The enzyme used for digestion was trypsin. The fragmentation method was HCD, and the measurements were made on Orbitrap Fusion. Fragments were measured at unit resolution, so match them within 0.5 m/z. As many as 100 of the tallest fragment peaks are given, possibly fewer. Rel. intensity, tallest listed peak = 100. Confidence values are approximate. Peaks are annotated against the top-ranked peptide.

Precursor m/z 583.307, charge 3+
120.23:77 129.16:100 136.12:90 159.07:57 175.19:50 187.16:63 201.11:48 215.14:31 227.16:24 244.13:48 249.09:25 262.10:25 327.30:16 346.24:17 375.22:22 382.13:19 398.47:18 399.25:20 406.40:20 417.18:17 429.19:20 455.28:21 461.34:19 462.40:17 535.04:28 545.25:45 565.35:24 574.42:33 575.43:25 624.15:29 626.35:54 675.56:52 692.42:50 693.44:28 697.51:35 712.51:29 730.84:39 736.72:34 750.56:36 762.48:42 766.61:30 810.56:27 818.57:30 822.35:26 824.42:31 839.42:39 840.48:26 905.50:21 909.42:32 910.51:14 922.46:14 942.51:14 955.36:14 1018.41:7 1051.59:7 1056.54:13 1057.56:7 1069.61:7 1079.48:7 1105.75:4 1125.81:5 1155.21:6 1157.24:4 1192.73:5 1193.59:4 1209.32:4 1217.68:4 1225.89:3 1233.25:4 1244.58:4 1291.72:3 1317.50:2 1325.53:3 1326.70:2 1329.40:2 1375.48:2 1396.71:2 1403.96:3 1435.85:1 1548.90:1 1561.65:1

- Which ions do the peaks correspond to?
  {"120.23": "Imm-F", "159.07": "Imm-W", "346.24": "y3", "382.13": "y7++", "455.28": "y8++", "461.34": "y4", "574.42": "y5", "675.56": "y6", "692.42": "b5", "693.44": "b5 13C", "736.72": "y12++", "762.48": "y7", "810.56": "y13++", "822.35": "b6-NH3", "839.42": "b6", "840.48": "b6 13C", "909.42": "y8", "910.51": "y8 13C", "1056.54": "y9", "1057.56": "y9 13C"}

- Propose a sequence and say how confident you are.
  KFTEWFFSTIDKKA
How sure: 0.99